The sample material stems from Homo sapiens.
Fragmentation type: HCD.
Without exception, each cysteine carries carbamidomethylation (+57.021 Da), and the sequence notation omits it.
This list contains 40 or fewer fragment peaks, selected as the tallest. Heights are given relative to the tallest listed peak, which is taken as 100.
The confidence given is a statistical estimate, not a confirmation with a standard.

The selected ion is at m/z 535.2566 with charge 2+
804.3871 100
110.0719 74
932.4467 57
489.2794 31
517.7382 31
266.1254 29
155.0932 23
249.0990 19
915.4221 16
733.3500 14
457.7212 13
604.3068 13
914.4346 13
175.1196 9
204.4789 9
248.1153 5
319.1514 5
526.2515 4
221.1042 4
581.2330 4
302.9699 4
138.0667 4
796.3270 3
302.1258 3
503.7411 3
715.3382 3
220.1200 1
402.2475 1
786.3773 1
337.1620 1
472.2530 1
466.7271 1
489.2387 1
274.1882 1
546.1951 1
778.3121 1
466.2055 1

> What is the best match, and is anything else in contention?
* HQAEDSQVR, 0.99

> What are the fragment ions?
Imm-H 110.07
y1 175.12
b2-H2O 248.12
b2-NH3 249.10
b2 266.13
y2 274.19
b3-H2O 319.15
b3 337.16
y3 402.25
y8-H2O++ 457.72
b4 466.21
y8++ 466.73
y4-NH3 472.25
y4 489.28
parent-H2O++ 526.25
b5 581.23
y5 604.31
y6-H2O 715.34
y6 733.35
b7-H2O 778.31
y7-H2O 786.38
b7 796.33
y7 804.39
y8-H2O 914.43
y8-NH3 915.42
y8 932.45

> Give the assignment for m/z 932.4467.
The ion y8 gives the peak at m/z 932.4467; it corresponds to the last 8 residues (QAEDSQVR), charge 1+.

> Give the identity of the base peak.
Peak at m/z 804.3871, assigned y7: the last 7 residues (AEDSQVR), charge 1+.

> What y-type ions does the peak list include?
y1, y2, y3, y4, y5, y6, y7 and y8.

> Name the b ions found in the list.
b2, b3, b4, b5 and b7.